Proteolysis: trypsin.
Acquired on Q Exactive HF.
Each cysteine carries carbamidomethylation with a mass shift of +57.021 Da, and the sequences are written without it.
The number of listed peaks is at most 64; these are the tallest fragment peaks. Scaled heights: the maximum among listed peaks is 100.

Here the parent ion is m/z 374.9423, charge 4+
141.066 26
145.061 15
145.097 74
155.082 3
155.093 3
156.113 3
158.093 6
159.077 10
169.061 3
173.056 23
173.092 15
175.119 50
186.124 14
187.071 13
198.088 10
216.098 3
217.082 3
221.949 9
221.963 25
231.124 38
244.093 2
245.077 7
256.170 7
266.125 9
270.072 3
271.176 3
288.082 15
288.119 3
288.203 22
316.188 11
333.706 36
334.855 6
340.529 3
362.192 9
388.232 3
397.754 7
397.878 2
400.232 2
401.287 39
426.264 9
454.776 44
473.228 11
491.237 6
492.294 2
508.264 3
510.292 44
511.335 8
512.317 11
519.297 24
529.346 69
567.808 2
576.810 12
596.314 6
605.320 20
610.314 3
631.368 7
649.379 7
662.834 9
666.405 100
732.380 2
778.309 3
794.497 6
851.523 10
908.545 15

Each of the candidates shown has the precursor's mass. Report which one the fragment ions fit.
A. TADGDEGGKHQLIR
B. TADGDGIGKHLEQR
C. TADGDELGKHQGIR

A fits best. The b and y ions that match come to 18 for A, 7 for B and 10 for C.

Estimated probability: 99%
Annotated peaks: 145.061: DG-CO internal, 145.097: a2, 155.082: b2-H2O, 158.093: y1-NH3, 159.077: AD-CO internal, 173.056: DG internal, 173.092: b2, 175.119: y1, 186.124: GK internal, 187.071: AD internal, 217.082: DE-CO internal, 244.093: ADG internal, 245.077: DE internal, 266.125: HQ internal, 271.176: y2-NH3, 288.082: DGD internal, 288.119: b3, 288.203: y2, 333.706: y5²⁺, 397.754: y6²⁺, 401.287: y3, 426.264: y7²⁺, 454.776: y8²⁺, 492.294: HQLI internal, 510.292: y9-H2O²⁺, 511.335: y4-H2O, 512.317: y4-NH3, 519.297: y9²⁺, 529.346: y4, 567.808: y10-H2O²⁺, 576.810: y10²⁺, 596.314: y11-H2O²⁺, 605.320: y11²⁺, 649.379: y5-NH3, 662.834: y12²⁺, 666.405: y5, 794.497: y6, 851.523: y7, 908.545: y8